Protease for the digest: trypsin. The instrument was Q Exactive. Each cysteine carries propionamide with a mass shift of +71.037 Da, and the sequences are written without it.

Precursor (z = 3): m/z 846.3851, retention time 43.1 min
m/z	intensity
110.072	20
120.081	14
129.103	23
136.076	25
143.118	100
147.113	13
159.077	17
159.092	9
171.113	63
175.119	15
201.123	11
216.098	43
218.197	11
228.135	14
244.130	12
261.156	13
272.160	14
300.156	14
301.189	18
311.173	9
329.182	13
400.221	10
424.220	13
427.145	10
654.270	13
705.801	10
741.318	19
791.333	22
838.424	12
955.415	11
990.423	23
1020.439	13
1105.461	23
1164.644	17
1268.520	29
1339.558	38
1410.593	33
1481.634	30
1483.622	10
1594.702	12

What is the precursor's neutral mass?
Subtract 1.00728 from the m/z and multiply the result by 3: 2536.133 Da.

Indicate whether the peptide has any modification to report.
The answer is no.

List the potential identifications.
AVTGGLEEDALAAAYDAQHDDYNK
Confidence: 99%

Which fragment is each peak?
mz,ion
143.12,a2
171.11,b2
216.10,int. TGG
1339.56,y11
1410.59,y12
1481.63,y13
1268.52,y10
136.08,immonium Y
1105.46,y9
990.42,y8
129.10,y1-18
791.33,y6
110.07,immonium H
741.32,y13^2+
301.19,a4
159.08,int. TG
272.16,b3
300.16,int. GLE
228.14,int. GGL
654.27,y5
261.16,y2
147.11,y1
329.18,b4
424.22,y3
244.13,y2-17
1594.70,y14
201.12,int. VT
955.42,y17^2+
705.80,y12^2+
311.17,b4-18

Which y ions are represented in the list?
y1, y2, y3, y5, y6, y8, y9, y10, y11, y12, y13, y14 and y17.

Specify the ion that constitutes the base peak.
For m/z 143.118, the assignment is a2: the first 2 residues (AV), charge 1+, minus CO.

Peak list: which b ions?
b2, b3 and b4.